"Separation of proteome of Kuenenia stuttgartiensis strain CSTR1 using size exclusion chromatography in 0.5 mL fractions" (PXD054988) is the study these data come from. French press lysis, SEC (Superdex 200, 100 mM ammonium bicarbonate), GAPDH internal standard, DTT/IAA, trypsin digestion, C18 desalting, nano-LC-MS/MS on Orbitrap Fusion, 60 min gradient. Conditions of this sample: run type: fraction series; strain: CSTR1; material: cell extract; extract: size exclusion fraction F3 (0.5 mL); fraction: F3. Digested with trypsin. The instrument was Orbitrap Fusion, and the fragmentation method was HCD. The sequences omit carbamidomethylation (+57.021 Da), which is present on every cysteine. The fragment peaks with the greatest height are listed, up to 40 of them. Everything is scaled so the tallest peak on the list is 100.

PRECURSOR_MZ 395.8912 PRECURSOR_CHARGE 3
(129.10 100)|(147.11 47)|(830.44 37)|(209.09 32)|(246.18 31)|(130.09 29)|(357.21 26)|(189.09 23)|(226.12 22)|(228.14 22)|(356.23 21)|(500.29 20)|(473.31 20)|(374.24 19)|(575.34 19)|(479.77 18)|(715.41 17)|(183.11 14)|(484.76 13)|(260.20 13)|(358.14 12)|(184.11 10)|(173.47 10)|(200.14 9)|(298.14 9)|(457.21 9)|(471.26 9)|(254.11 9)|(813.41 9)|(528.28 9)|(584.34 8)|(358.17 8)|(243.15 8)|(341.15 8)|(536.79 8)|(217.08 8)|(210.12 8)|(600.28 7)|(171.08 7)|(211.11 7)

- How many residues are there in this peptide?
  Length: 10 residues.

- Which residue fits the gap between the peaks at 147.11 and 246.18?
  The interval measures 99.07 and matches valine (V), residue mass 99.07.

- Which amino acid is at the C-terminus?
  K = lysine.

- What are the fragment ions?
  147.11 y1
246.18 y2
374.24 y3
473.31 y4
715.41 y6
830.44 y7
479.77 y8^2+
536.79 y9^2+
228.14 b2
356.23 b3
471.26 b4
129.10 y1-H2O
130.09 y1-NH3
357.21 y3-NH3
584.34 y5-NH3
813.41 y7-NH3
528.28 y9-NH3^2+
210.12 b2-H2O
211.11 b2-NH3
200.14 a2
243.15 int. NK
358.14 int. DNQ
358.17 int. NKD
457.21 int. DNQV

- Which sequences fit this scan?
  1. INKDNQVQVK (firm)